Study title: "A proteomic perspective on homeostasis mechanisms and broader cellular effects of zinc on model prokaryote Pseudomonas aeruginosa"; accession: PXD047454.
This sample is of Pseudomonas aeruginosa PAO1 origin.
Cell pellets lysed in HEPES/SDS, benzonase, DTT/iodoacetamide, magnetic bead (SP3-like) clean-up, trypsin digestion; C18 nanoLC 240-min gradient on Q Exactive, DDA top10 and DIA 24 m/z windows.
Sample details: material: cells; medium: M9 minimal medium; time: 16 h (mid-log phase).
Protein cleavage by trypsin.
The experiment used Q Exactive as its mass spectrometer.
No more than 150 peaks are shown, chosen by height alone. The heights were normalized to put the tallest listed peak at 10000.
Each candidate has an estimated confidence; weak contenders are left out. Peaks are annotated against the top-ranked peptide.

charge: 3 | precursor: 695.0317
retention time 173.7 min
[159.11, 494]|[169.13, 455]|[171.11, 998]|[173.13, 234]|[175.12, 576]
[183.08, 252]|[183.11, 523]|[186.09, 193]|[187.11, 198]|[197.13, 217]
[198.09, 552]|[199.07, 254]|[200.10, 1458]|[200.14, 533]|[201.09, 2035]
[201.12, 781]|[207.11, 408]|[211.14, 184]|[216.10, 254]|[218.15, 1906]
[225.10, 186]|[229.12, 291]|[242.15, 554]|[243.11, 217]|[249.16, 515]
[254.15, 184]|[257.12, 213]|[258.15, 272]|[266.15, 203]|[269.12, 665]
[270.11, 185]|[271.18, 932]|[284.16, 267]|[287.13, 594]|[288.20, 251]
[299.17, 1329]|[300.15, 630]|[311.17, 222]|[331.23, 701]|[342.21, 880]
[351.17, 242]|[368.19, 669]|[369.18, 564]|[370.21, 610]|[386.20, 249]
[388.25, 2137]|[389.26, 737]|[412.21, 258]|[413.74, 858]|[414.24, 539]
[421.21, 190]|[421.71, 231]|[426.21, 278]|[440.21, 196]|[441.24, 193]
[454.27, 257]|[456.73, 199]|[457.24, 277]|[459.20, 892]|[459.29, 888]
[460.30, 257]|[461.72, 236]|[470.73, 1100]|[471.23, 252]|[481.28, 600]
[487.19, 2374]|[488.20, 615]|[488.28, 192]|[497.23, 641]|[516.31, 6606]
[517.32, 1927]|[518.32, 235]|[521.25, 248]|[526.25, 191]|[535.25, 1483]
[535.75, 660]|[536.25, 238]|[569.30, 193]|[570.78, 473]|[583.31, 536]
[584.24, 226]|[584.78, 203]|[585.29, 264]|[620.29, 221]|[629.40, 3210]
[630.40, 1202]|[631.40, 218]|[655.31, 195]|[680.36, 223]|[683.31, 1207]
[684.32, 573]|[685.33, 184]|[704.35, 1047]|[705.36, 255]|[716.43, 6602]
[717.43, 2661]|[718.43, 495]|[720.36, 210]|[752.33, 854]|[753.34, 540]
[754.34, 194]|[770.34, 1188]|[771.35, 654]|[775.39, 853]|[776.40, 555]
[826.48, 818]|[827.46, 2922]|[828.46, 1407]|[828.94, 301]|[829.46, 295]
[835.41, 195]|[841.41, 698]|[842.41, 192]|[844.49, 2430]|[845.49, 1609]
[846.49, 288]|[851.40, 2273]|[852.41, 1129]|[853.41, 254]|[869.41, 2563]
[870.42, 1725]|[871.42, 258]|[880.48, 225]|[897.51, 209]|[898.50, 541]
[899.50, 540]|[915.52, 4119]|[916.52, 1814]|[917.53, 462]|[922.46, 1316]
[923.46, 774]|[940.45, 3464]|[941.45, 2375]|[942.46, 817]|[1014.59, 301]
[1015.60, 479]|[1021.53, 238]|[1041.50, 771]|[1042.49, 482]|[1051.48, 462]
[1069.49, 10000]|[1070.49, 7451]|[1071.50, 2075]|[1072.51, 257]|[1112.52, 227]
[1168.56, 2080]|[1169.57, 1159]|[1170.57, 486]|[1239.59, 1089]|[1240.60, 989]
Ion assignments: b10 (1069.49), b10 isotope (1070.49), y6 (516.31), y8 (716.43), y10 (915.52), b9 (940.45), y7 (629.40), y9-NH3 (827.46), y8 isotope (717.43), b8 (869.41), y9 (844.49), b9 isotope (941.45), b4 (487.19), b8-H2O (851.40), y4 (388.25), b11 (1168.56), b10 2nd isotope (1071.50), AE internal (201.09), y6 isotope (517.32), y2 (218.15), y10 isotope (916.52), b8 isotope (870.42), y9 isotope (845.49), b10++ (535.25), AQ internal (200.10), y9-NH3 isotope (828.46), VAQ internal (299.17), b6 (683.31), y7 isotope (630.40), b7 (770.34), b11 isotope (1169.57), b8-H2O isotope (852.41), b9++ (470.73), b12 (1239.59), VA internal (171.11), b12 isotope (1240.60), a4 (459.20), y5 (459.29), y9-H2O++ (413.74), y9-H2O (826.48), b9 2nd isotope (942.46), y2-NH3 (201.12), a10 (1041.50), y4 isotope (389.26), y3 (331.23), a8 (841.41), AQS-H2O internal (269.12), b10++ isotope (535.75), b7 isotope (771.35), VAE internal (300.15), b4 isotope (488.20), AQS internal (287.13), IGA internal (242.15), QS-H2O internal (198.09), y10-NH3 (898.50), y10-NH3 isotope (899.50), y9-H2O++ isotope (414.24), PVSVAE internal (583.31), y2-H2O (200.14), y8 2nd isotope (718.43), VS-CO internal (159.11), b11 2nd isotope (1170.57), a10 isotope (1042.49), y10 2nd isotope (917.53), b10-H2O (1051.48), PV-CO internal (169.13), a2 (207.11), y11 (1014.59), y9-NH3 2nd isotope (829.46), EV internal (229.12), y9 2nd isotope (846.49), b8-H2O++ (426.21), SVA internal (258.15), PVS internal (284.16), b11++ isotope (585.29), b8 2nd isotope (871.42), b10 3rd isotope (1072.51), y5 isotope (460.30), QS internal (216.10), b8-H2O 2nd isotope (853.41), b9++ isotope (471.23), AE-H2O internal (183.08), VAQS internal (386.20), b10++ 2nd isotope (536.25), b9-H2O++ (461.72), y6 2nd isotope (518.32), b5 (584.24), PV internal (197.13), y10-H2O (897.51), PVS-H2O internal (266.15), b11++ (584.78), VS internal (187.11), a6 (655.31), GAG internal (186.09), b10-H2O++ (526.25)
Sequence: SFDHPVSVAEVAQSIGAGLAK (99%)
Modified residues: none | Formula: C92H147N25O30 | Precursor mass error: -0.6 ppm | Matched intensity: 85% | Protein's organism: Pseudomonas aeruginosa | Observed mass: 2082.073 Da | Stretches of unproven order: S1-H4, A20-K21